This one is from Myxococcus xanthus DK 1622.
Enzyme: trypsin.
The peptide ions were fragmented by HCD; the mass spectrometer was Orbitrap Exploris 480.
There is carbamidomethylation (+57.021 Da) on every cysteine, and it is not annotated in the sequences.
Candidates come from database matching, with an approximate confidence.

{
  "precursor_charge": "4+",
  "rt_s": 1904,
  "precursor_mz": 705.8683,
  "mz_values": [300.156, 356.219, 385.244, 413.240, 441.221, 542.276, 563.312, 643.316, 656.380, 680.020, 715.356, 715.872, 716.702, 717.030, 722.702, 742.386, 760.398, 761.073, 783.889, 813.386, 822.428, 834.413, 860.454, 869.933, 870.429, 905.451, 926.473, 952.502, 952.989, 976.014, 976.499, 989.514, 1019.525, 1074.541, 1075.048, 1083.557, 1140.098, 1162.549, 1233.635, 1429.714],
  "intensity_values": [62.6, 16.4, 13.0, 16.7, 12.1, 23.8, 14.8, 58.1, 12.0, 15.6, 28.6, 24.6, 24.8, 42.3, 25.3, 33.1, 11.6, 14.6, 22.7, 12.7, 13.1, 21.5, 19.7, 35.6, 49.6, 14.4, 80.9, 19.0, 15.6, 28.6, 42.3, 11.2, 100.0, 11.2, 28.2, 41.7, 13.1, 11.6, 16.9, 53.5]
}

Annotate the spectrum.
300.156 int. ELG, 356.219 b3, 385.244 a4, 413.240 b4, 441.221 y3, 542.276 b5, 643.316 y5, 680.020 y19+++, 715.356 y13++, 722.702 y20+++, 742.386 y6, 760.398 y21+++, 783.889 y14++, 822.428 y23+++, 834.413 y15++, 869.933 y16++, 870.429 y16++ iso1, 905.451 y7, 926.473 y17++, 952.502 b9-NH3, 976.014 y18++, 976.499 y8, 1019.525 y19++, 1074.541 y20-H2O++, 1075.048 y20-NH3++, 1083.557 y20++, 1140.098 b22++, 1162.549 y10, 1429.714 y13

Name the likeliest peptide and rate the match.
IELGEIQSVLATHPAVADAYVTTHER
ID confidence: 0.99

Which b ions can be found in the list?
b3, b4, b5 and b22.

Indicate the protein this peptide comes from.
Non-ribosomal peptide synthetase (mchB, Q1D517), residues 916 to 941.